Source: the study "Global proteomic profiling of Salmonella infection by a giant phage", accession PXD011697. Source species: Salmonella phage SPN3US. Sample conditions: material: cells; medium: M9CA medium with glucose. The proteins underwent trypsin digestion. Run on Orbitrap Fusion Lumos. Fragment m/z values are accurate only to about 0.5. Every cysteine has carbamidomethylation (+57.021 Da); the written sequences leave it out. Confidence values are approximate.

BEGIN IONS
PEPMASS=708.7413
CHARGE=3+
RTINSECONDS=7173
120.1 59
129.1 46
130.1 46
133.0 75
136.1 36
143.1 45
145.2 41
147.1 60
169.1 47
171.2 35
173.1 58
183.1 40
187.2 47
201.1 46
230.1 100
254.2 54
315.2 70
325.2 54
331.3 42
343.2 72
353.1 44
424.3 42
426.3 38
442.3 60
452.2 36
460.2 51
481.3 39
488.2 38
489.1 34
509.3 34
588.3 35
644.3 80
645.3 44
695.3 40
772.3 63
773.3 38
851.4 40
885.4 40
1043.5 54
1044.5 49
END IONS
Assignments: [(147.1, "y1"), (173.1, "b2"), (230.1, "b3"), (331.3, "y3"), (343.2, "b4"), (442.3, "b5"), (460.2, "y4"), (481.3, "b6-H2O"), (588.3, "y11 2+"), (644.3, "y6"), (645.3, "y6 13C"), (695.3, "b8"), (772.3, "y7"), (773.3, "y7 13C"), (885.4, "y8"), (1043.5, "y10")]
Proposed peptide: TAGIVGPVVGVMGTLQALEAIK
Match probability: 99%
Not ruled out: none found
Molecular formula: C95H166N24O28S
Precursor mass error: -0.2 ppm
Cleavages seen: 13 of 21
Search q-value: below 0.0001
Neutral mass: 2123.202 Da